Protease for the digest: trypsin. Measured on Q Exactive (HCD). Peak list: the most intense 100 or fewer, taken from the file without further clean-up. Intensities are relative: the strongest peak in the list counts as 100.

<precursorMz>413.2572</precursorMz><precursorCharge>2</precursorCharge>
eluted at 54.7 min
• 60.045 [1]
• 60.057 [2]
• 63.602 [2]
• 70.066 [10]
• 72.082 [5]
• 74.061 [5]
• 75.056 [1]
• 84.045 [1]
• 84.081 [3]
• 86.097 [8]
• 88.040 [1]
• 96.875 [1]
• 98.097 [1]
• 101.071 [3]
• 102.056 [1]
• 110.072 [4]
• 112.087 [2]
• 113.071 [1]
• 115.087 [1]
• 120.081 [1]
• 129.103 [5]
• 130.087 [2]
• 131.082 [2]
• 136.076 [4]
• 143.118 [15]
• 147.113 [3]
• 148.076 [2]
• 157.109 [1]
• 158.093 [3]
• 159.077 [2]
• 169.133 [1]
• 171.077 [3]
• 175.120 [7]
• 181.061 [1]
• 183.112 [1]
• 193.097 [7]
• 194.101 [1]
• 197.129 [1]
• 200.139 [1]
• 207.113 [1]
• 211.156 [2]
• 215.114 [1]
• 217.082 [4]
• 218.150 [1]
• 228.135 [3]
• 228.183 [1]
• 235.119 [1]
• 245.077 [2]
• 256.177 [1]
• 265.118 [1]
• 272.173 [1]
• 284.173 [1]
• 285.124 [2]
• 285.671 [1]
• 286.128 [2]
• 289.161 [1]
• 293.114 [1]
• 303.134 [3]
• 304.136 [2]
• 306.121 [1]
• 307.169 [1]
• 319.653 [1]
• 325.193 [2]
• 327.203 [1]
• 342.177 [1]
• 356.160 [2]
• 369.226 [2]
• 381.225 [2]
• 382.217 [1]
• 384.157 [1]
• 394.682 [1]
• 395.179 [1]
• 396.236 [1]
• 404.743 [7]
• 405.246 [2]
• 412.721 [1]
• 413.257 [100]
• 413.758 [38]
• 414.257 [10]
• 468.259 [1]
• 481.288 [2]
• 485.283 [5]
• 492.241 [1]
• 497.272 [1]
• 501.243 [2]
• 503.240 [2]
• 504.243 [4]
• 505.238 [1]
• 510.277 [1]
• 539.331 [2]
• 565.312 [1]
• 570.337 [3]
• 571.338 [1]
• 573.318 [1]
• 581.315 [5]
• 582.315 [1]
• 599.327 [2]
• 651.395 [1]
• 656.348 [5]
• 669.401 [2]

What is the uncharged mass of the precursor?
824.500 Da; that is (m/z − 1.00728) times 2.

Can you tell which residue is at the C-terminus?
Arginine, i.e. R.

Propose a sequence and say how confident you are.
#1 RVLAPGGR (95%)

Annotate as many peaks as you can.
[(413.257, "precursor 2+"), (413.758, "precursor 2+ 13C"), (70.066, "imm(P)"), (414.257, "precursor 2+ 13C2"), (86.097, "imm(L/I)"), (404.743, "precursor-NH3 2+"), (175.120, "y1"), (72.082, "imm(V)"), (570.337, "y6"), (158.093, "y1-NH3"), (112.087, "imm(R-NH3)"), (405.246, "precursor-NH3 2+ 13C"), (669.401, "y7"), (157.109, "y1-H2O"), (256.177, "b2"), (289.161, "y3"), (228.183, "a2"), (651.395, "b7"), (215.114, "y2-NH3"), (285.671, "y6 2+"), (571.338, "y6 13C")]